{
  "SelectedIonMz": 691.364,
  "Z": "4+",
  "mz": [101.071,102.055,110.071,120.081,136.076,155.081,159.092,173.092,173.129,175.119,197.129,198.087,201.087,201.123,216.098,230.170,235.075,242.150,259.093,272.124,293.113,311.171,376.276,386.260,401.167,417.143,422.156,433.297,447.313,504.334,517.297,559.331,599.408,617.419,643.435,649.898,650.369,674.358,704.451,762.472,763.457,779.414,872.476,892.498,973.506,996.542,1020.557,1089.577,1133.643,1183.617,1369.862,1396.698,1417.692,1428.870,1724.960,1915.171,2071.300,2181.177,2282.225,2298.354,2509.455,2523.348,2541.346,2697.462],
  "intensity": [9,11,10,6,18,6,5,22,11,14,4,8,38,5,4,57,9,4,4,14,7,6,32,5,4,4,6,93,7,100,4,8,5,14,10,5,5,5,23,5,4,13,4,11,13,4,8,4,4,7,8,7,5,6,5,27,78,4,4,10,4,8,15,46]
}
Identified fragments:
- 504.33: y3
- 433.30: y2
- 230.17: tag ion
- 201.09: b2
- 376.28: y1
- 704.45: y5
- 173.09: a2
- 136.08: imm Y
- 617.42: y4
- 272.12: b3
- 779.41: int K[+229.1629]YEE
- 173.13: int SL-CO
- 102.06: imm E
- 101.07: imm Q
- 235.08: int SM[+15.9949]
- 198.09: int QS-H2O
- 293.11: int YE
- 1396.70: b10
- 422.16: int YEE
- 762.47: int YQIK[+229.1629]
- 599.41: y4-H2O
- 201.12: int SL
- 650.37: int K[+229.1629]YE
- 259.09: int EE
- 401.17: b4
- 242.15: int QI
- 763.46: int IK[+229.1629]YE
- 216.10: int QS
Putative peptide: AEAESM[+15.9949]YQIK[+229.1629]YEELQSLAGK[+229.1629] (prob. 90%)
PTMs: oxidation on M6, a TMT 6/10/11-plex tag on K10 and a TMT 6/10/11-plex tag on K20; Calculated mass: 2761.4250 Da; Matched intensity: 59%; Cleavages seen: 9 of 19; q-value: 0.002; Neutral mass: 2761.427 Da; Residues whose order the peaks leave open: A1-E2, S5-K10, Y11-Q15

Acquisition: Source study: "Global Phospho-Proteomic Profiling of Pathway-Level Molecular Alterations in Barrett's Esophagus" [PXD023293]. The sample was sourced from Homo sapiens. Recorded for this sample: material: esophageal biopsy; multiplexed: Barrett's esophagus, paired adjacent normal and non-Barrett's control biopsies. Protease for the digest: trypsin. Instrument: Q Exactive HF-X. Multiply charged fragments may be listed at their singly charged m/z, since the data were charge-deconvoluted.